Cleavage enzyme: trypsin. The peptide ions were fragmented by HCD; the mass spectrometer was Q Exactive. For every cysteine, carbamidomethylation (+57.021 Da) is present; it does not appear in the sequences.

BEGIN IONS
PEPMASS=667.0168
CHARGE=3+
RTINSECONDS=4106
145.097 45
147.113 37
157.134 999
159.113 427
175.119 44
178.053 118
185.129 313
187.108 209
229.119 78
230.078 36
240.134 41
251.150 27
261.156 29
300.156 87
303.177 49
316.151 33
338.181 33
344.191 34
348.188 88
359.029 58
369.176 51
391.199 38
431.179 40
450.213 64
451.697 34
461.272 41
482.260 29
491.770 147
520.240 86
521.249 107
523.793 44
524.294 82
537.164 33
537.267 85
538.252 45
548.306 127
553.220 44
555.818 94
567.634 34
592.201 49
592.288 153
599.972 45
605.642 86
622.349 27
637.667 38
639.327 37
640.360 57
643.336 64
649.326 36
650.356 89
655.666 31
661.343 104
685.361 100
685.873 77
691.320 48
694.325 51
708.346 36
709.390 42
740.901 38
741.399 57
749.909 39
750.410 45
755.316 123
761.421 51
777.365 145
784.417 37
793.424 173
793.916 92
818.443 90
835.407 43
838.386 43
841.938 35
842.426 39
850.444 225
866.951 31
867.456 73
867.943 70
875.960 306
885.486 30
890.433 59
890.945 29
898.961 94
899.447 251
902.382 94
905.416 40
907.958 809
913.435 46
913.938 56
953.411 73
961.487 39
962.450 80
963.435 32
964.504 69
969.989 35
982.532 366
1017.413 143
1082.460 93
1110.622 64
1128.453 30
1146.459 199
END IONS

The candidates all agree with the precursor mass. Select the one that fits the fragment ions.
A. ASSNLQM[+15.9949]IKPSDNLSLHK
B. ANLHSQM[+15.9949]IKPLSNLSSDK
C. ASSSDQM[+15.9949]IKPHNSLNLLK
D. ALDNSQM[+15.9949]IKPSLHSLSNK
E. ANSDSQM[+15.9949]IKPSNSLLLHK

Select D (ALDNSQM[+15.9949]IKPSLHSLSNK). A count of matched b and y ions gives 2 for A, 2 for B, 2 for C, 19 for D and 2 for E.

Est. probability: 99%
Ions assigned: 147.11 (y1+); 157.13 (a2+); 185.13 (b2+); 229.12 (int. LD); 230.08 (int. DN); 251.15 (int. LH); 261.16 (y2+); 300.16 (b3+); 338.18 (int. SLH); 348.19 (y3+); 461.27 (y4+); 491.77 (y9++); 548.31 (y5+); 555.82 (y10++); 592.29 (b11-H2O++); 605.64 (y16+++); 643.34 (y17+++); 649.33 (b12-NH3++); 661.34 (p-NH3+++); 685.36 (y6+); 685.87 (y12++); 740.90 (y13-H2O++); 741.40 (y13-NH3++); 749.91 (y13++); 750.41 (y13++ iso1); 761.42 (y14-CH4SO++); 784.42 (y14-H2O++); 793.42 (y14++); 818.44 (y15-CH4SO++); 841.94 (y15-NH3++); 850.44 (y15++); 875.96 (y16-CH4SO++); 885.49 (y8+); 898.96 (y16-H2O++); 899.45 (y16-NH3++); 907.96 (y16++); 964.50 (y17++); 982.53 (y9+); 1110.62 (y10+)